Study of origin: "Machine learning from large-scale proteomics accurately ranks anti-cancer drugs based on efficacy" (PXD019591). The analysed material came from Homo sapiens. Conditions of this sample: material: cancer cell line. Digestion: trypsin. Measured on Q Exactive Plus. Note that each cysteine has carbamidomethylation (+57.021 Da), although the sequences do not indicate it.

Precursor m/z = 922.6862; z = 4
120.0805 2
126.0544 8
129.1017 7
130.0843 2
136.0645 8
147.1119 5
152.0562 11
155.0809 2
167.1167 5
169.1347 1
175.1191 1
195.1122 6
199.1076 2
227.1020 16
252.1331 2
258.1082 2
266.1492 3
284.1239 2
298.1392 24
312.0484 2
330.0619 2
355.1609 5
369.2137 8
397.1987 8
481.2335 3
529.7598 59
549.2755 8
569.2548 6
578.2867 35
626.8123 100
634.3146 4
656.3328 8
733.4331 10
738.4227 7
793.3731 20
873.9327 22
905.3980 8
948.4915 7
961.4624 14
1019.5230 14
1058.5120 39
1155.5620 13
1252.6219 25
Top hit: DGLGPEPQEPPPGPPPS[Phospho]PAAAPEAVPPPPAPPSYSDK (low)
Measured neutral mass: 3686.716 Da
Peak annotations:
mz,ion
129.1017,y1-H2O
130.0843,y1-NH3
147.1119,y1
155.0809,internal GP
167.1167,internal PP-CO
195.1122,internal PP
199.1076,internal PE-CO
227.1020,internal PE
252.1331,internal PPG
258.1082,internal QE
266.1492,internal PPA
284.1239,internal GPE
298.1392,internal APE
355.1609,internal EPQ
481.2335,y9 2+
529.7598,y10 2+
569.2548,b6
578.2867,y11 2+
626.8123,y12 2+
793.3731,y7
905.3980,b9-H2O
961.4624,y9
1058.5120,y10
1155.5620,y11
1252.6219,y12